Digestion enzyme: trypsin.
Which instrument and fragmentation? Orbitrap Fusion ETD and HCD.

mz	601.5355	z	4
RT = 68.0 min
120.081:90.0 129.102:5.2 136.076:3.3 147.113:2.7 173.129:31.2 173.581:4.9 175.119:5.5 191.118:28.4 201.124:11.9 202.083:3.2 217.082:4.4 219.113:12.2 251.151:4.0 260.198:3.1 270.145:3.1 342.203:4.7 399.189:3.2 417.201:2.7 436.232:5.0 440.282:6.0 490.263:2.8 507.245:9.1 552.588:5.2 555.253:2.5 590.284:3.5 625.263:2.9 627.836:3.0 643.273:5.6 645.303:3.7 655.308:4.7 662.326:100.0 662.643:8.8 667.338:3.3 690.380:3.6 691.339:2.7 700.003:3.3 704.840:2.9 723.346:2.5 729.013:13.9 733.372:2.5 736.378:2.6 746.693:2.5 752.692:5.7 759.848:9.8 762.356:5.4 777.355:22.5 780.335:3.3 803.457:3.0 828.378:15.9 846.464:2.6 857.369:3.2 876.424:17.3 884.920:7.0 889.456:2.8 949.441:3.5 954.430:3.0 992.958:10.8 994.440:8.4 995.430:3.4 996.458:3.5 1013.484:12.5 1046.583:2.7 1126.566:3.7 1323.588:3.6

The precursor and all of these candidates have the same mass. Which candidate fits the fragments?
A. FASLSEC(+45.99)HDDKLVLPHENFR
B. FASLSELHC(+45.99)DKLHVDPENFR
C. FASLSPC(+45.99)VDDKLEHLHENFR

The answer is B. How many b and y ions match? 10 for A, 20 for B and 8 for C.

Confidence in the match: very high
Peak labels:
175.12 → y1
436.23 → y3
662.33 → y5
777.36 → y6
876.42 → y7
1013.48 → y8
507.25 → y8²⁺
1126.57 → y9
627.84 → y10²⁺
759.85 → y12²⁺
828.38 → y13²⁺
552.59 → y13³⁺
884.92 → y14²⁺
590.28 → y14³⁺
949.44 → y15²⁺
992.96 → y16²⁺
700.00 → y17³⁺
729.01 → y18³⁺
752.69 → y19³⁺
219.11 → b2
645.30 → y5-NH3
996.46 → y8-NH3
191.12 → a2
173.13 → internal SL-CO
201.12 → internal SL
217.08 → internal SE
251.15 → internal LH
417.20 → internal SLSE
120.08 → Imm-F